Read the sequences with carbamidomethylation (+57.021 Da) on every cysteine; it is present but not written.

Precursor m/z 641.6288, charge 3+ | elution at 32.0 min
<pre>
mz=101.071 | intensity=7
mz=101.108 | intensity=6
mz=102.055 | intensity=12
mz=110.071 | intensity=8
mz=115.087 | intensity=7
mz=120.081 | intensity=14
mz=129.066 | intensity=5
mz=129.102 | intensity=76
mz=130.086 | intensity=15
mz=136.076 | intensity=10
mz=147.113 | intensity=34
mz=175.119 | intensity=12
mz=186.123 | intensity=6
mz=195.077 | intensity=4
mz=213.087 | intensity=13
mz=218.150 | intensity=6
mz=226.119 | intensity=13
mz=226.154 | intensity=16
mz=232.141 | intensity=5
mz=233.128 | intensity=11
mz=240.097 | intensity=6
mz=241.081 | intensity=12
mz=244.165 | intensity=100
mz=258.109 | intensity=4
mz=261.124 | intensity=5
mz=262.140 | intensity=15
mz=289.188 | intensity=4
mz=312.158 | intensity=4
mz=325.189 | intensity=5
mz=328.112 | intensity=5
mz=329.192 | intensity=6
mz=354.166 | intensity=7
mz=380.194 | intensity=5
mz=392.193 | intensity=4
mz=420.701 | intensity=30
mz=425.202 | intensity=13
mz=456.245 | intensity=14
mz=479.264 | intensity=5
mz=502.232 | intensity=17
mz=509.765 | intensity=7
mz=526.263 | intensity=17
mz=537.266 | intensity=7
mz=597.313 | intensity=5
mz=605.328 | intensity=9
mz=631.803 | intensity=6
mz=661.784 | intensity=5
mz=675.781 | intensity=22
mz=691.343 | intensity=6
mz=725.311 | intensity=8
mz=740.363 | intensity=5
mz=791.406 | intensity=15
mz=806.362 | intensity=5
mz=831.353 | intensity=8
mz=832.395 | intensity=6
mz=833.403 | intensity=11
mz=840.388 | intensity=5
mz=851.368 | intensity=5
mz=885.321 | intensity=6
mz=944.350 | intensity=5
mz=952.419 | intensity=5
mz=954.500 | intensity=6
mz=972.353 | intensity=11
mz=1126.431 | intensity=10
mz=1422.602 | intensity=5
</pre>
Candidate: QEEEDRDSPGPQVPDPK (0.90)
Mods: none; Calculated monoisotopic mass: 1921.8654 Da; Mass error: -0.4 ppm; Share of listed intensity explained: 52%; Bond coverage: 4 of 16; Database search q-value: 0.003; Protein: Pleckstrin homology-like domain family B member 3 (PHLDB3, Q6NSJ2); Residues: 247-263; Measured neutral mass: 1921.865 Da
Ion assignments: a1 = 101.071 | Imm-K = 101.108 | Imm-E = 102.055 | y1-H2O = 129.102 | y1-NH3 = 130.086 | y1 = 147.113 | y2-H2O = 226.154 | b2-H2O = 240.097 | b2-NH3 = 241.081 | y2 = 244.165 | b2 = 258.109 | int(PQV) = 325.189 | int(PGPQ) = 380.194 | y4 = 456.245 | int(PGPQV) = 479.264 | int(PQVPD) = 537.266 | b12-H2O^2 = 675.781 | b13-H2O^2 = 725.311 | b15-H2O^2 = 831.353 | b7-NH3 = 885.321 | b8-NH3 = 972.353 | b10-NH3 = 1126.431

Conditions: Taxon: Homo sapiens. Experimental condition: strain: VCaP; material: prostate cancer cell line. Protease: trypsin. Precursors were fragmented using HCD; instrument: Q Exactive Plus.